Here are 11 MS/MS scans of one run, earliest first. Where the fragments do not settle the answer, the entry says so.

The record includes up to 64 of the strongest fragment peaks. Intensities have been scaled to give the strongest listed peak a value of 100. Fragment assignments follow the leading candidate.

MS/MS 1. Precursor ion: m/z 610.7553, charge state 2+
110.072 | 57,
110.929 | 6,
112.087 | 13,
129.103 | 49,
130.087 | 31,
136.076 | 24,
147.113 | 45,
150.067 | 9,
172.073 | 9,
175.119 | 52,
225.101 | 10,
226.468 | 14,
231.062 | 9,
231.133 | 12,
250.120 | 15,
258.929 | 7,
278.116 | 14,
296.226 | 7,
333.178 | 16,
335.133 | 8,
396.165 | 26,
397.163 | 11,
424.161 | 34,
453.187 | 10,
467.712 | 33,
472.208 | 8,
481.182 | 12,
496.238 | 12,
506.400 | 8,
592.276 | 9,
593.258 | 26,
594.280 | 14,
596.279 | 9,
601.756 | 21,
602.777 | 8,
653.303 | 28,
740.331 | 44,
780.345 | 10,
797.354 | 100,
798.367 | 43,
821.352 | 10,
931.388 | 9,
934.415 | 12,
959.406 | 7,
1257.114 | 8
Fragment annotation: 797.35 [y9] | 110.07 [H immonium] | 175.12 [y1] | 740.33 [y8] | 424.16 [b5] | 467.71 [y10²⁺] | 653.30 [y7] | 396.17 [a5] | 136.08 [Y immonium] | 601.76 [parent-H2O²⁺] | 278.12 [int GGY] | 112.09 [R-NH3 immonium] | 934.42 [y10] | 481.18 [b6] | 453.19 [a6] | 172.07 [b3] | 596.28 [y6]
Top hit: GGGDHGSGGGGYSR
ID confidence: very high, 99%
Next best: nothing close

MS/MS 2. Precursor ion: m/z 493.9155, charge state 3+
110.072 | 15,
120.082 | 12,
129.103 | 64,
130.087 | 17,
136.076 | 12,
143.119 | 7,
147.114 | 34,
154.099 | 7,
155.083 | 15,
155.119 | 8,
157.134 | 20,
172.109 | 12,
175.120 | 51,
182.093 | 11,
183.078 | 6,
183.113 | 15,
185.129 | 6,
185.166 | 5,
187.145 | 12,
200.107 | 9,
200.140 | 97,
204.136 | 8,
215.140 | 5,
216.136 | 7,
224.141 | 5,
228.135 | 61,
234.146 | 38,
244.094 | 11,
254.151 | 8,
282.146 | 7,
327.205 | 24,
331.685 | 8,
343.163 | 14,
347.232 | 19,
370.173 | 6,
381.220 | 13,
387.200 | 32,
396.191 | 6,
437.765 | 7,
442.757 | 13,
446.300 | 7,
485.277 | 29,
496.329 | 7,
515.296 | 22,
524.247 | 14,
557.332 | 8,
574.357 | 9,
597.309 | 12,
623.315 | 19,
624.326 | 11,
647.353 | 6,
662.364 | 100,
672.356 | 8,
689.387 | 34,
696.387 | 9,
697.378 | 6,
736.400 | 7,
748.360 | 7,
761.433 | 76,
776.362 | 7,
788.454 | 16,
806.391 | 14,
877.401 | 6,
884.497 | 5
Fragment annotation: none
Top hit: not identified

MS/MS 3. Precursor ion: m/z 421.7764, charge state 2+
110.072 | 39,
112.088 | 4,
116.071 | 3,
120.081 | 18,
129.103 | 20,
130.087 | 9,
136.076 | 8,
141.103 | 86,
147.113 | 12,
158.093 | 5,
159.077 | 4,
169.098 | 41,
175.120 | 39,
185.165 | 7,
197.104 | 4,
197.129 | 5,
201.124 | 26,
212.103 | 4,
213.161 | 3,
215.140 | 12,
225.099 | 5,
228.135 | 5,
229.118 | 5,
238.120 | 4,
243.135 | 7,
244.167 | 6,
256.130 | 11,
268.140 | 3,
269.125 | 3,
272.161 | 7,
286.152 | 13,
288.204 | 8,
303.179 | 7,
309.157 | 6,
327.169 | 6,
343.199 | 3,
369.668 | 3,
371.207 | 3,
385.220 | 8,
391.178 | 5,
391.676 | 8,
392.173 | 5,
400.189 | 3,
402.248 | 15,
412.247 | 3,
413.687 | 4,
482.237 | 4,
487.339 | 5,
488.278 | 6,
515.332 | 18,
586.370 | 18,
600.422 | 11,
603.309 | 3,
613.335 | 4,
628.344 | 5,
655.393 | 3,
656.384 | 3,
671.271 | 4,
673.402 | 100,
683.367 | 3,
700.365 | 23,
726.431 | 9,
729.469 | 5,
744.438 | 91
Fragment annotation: 175.12 [y1] | 515.33 [y4] | 215.14 [b2] | 288.20 [y2] | 197.13 [b2-H2O] | 158.09 [y1-NH3] | 729.47 [y6] | 112.09 [R-NH3 immonium]
Top hit: LTINILR
ID confidence: moderate, 65%
Next best: nothing close

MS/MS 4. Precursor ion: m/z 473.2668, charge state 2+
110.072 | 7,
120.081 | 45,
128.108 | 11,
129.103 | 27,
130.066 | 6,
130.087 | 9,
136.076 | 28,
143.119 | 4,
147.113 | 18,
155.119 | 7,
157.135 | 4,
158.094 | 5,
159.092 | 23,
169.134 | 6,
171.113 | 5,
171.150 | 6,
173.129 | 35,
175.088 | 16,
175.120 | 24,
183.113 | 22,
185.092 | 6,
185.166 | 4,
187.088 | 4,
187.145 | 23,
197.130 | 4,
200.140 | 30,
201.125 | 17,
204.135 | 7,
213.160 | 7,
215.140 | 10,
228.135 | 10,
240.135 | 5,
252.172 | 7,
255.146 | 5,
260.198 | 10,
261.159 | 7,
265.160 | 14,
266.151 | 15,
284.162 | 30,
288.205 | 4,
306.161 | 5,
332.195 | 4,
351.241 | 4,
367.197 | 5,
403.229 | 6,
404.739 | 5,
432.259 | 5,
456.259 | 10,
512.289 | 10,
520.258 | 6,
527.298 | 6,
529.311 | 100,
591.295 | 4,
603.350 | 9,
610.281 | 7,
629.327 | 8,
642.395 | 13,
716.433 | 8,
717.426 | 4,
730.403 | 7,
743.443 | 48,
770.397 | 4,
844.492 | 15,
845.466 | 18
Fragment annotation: none
Top hit: unidentified

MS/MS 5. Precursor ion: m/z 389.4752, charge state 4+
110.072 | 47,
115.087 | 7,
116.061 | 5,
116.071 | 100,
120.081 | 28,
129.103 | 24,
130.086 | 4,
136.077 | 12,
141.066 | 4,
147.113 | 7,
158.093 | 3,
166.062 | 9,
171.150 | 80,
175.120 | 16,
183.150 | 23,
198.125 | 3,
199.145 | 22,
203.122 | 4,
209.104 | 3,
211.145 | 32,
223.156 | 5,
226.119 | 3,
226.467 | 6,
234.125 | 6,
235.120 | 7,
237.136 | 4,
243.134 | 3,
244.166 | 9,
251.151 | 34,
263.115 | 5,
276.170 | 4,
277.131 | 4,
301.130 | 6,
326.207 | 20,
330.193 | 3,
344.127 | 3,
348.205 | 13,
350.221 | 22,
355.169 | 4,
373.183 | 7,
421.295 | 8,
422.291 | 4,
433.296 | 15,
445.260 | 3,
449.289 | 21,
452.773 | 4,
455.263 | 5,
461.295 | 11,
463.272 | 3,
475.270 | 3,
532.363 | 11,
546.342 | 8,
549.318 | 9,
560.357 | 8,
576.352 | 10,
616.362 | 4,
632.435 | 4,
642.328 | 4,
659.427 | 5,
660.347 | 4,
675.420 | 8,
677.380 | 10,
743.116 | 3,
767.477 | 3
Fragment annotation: none
Top hit: unassigned

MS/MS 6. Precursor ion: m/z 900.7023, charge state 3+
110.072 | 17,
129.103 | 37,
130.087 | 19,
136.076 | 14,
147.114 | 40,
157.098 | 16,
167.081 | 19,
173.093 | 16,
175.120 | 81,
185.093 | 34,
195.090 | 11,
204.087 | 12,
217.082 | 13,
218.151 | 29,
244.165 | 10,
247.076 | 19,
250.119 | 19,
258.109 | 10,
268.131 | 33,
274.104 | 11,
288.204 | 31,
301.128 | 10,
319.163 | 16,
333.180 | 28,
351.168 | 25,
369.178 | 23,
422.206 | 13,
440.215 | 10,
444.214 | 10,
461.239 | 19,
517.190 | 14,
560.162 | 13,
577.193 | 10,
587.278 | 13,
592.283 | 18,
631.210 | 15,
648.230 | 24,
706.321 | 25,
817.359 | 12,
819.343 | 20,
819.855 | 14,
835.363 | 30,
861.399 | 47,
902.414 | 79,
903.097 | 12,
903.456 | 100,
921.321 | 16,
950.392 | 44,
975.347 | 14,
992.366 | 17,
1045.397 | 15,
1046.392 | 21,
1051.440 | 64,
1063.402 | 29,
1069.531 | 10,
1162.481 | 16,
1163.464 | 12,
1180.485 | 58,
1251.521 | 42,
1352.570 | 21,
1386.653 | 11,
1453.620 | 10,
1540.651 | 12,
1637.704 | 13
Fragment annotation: 1051.44 [y9] | 1180.49 [y10] | 950.39 [y8] | 1251.52 [y11] | 147.11 [y1] | 129.10 [y1-H2O] | 185.09 [int AP[Oxidation]] | 835.36 [y7] | 1063.40 [b11] | 218.15 [y2] | 333.18 [y3] | 706.32 [y6] | 648.23 [b6] | 1352.57 [y12] | 130.09 [y1-NH3] | 461.24 [y4] | 247.08 [b2] | 592.28 [y5] | 992.37 [b10] | 173.09 [int TA] | 1162.48 [y10-H2O] | 157.10 [int AP[Oxidation]-CO] | 921.32 [b9] | 1045.40 [b11-H2O] | 631.21 [b6-NH3] | 975.35 [b10-NH3] | 1637.70 [y15] | 217.08 [int DT] | 560.16 [b5-NH3] | 817.36 [y7-H2O] | 1163.46 [y10-NH3] | 274.10 [int SAD] | 444.21 [y4-NH3] | 1453.62 [y13] | 258.11 [int ADA] | 577.19 [b5]
Top hit: MDTDNASADAAAP[Oxidation]TTAETDENMQDAK
ID confidence: very high, 99%
Next best: nothing close

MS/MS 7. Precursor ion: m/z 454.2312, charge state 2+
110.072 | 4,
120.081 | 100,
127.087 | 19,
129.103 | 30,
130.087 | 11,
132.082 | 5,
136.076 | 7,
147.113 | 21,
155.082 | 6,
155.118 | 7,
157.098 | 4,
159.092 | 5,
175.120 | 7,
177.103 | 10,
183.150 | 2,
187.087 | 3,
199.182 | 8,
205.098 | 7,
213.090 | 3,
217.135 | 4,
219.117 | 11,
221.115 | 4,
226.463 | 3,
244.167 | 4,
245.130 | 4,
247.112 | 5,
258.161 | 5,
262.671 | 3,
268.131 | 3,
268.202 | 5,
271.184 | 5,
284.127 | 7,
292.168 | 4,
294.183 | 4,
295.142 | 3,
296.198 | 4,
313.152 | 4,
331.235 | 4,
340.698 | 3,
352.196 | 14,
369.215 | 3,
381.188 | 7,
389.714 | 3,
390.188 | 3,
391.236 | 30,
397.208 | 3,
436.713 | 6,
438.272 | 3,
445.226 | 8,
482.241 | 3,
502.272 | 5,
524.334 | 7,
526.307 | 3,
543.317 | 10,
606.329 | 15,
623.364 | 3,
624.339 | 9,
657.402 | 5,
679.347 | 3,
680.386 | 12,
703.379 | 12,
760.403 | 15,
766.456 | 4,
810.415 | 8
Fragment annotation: none
Top hit: no peptide assigned

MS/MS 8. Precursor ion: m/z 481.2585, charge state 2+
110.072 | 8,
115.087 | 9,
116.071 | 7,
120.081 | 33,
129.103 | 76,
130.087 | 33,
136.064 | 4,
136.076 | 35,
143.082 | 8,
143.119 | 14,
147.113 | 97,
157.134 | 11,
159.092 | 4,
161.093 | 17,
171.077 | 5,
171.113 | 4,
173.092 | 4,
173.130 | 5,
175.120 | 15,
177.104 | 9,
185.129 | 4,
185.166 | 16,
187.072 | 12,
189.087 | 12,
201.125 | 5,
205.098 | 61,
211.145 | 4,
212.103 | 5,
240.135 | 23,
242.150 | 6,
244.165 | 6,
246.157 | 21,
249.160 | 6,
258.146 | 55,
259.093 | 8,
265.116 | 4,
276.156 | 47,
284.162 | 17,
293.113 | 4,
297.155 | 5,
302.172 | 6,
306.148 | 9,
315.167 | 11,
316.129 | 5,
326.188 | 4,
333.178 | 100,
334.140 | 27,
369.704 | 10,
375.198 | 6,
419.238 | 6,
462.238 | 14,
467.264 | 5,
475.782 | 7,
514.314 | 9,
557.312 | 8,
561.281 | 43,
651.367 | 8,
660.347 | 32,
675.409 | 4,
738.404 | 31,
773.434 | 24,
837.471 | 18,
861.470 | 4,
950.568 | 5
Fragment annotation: 561.28 [y4] | 660.35 [y5] | 773.43 [y6] | 246.16 [y2] | 284.16 [b3-H2O] | 161.09 [a2] | 175.12 [y1] | 189.09 [b2] | 302.17 [b3] | 375.20 [y3] | 171.08 [b2-H2O] | 159.09 [W immonium]
Top hit: TSLVWEAR
ID confidence: low, 50%
Next best: STLVWEAR, low, 40%

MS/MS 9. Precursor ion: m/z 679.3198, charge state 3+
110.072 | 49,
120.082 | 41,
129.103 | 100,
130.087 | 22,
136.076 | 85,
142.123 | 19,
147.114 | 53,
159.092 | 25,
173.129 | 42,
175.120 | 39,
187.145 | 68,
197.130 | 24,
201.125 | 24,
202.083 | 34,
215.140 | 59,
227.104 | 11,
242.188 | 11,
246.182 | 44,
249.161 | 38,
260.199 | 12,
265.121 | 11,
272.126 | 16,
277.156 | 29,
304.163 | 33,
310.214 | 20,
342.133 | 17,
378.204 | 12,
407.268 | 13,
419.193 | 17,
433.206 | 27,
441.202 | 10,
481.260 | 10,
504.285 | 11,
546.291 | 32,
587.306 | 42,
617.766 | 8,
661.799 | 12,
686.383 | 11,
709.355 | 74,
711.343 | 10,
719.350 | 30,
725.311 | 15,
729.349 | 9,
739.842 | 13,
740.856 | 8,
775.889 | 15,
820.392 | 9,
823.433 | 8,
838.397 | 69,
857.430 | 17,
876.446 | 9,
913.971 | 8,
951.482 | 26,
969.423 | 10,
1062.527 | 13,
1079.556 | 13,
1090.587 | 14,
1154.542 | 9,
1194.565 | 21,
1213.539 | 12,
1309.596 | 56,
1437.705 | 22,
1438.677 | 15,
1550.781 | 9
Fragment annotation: none
Top hit: no peptide assigned

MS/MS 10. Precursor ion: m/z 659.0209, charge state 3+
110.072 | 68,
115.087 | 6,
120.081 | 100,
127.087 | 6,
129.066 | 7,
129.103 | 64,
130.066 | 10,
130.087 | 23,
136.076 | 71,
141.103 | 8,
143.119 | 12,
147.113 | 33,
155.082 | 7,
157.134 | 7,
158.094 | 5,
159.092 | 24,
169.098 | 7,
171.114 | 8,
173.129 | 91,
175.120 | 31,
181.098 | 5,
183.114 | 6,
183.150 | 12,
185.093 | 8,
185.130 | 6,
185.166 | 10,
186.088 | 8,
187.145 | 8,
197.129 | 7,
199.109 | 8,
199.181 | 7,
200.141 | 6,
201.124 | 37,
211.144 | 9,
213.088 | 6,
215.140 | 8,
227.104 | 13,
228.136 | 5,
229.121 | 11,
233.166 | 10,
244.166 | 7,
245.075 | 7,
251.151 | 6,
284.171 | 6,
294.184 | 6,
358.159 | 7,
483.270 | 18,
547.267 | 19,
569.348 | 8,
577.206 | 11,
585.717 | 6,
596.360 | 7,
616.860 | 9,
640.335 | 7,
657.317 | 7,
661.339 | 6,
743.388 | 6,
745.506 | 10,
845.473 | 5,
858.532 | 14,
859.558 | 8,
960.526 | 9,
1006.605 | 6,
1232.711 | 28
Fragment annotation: 120.08 [F immonium] | 173.13 [a2] | 129.10 [y1-H2O] | 201.12 [b2] | 147.11 [y1] | 1232.71 [y10] | 130.09 [y1-NH3] | 745.51 [y6] | 616.86 [y10²⁺] | 183.11 [b2-H2O] | 1006.61 [y8]
Top hit: SLEDLGQPEFNPIFLKK
ID confidence: moderate, 70%
Next best: nothing close

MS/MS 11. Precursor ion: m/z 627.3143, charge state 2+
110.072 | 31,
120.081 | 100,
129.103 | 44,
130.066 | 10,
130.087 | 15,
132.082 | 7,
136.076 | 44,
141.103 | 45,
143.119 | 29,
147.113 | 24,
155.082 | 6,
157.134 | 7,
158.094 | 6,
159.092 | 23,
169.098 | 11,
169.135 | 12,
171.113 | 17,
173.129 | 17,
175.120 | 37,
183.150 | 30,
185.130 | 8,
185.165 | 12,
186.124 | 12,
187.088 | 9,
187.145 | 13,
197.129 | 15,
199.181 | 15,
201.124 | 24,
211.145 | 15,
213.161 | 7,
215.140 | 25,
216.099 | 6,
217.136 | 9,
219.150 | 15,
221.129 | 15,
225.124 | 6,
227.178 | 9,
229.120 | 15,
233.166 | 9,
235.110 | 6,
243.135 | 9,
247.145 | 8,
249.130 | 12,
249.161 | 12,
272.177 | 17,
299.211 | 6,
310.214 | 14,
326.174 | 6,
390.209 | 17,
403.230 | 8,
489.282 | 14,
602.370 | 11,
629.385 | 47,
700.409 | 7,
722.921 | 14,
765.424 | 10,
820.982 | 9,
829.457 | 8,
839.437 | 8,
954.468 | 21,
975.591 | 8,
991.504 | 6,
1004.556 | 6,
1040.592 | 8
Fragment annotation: 120.08 [F immonium] | 129.10 [y1-H2O] | 147.11 [y1] | 159.09 [W immonium] | 954.47 [y8] | 272.18 [a2] | 130.09 [y1-NH3] | 839.44 [y7]
Top hit: LWDFSMDLVK
ID confidence: low, 55%
Next best: nothing close

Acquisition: Proteolysis was carried out with trypsin. Tandem mass spectra were obtained by HCD.